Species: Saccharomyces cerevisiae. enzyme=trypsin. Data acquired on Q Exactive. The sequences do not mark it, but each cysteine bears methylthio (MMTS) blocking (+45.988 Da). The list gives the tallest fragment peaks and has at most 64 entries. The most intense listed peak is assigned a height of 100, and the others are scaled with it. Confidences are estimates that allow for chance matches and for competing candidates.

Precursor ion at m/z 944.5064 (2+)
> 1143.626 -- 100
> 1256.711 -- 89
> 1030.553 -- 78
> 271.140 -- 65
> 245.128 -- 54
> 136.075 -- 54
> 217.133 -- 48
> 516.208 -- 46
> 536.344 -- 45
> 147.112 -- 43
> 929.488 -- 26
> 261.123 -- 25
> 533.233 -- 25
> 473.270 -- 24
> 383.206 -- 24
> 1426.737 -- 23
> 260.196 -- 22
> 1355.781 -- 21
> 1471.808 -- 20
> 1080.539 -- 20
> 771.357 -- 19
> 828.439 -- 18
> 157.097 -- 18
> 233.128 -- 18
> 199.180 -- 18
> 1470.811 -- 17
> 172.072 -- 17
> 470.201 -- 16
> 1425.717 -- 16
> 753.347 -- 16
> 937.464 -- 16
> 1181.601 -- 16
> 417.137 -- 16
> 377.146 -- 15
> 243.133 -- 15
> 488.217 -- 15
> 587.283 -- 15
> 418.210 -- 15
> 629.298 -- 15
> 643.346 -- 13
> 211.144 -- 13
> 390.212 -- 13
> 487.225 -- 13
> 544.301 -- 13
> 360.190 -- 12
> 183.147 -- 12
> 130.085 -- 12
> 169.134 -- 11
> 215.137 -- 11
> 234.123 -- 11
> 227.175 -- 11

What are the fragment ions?
y1+ (147.112); y2+ (260.196); y4+ (536.344); y7+ (929.488); y8+ (1030.553); y9+ (1143.626); y10+ (1256.711); y11+ (1355.781); y12+ (1470.811); b2+ (157.097); b3+ (271.140); b4+ (418.210); b5+ (533.233); y1-NH3+ (130.085); b5-NH3+ (516.208); a4+ (390.212); int GN (172.072); int LL-CO (199.180); int LT (215.137); int LL (227.175); int NFD (377.146); Y immonium (136.075); y12+ isotope (1471.808)

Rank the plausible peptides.
#1 VGNFDVLLTTYEYIIK (confidence 99%)

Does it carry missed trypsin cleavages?
No missed cleavages.

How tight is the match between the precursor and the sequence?
The calculated value is m/z 944.5088, and the resulting error is -2.5 ppm.

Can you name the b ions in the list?
b2, b3, b4 and b5.

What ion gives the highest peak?
The peak at m/z 1143.626 is assigned to y9+, which represents the last 9 residues (LTTYEYIIK), charge 1+.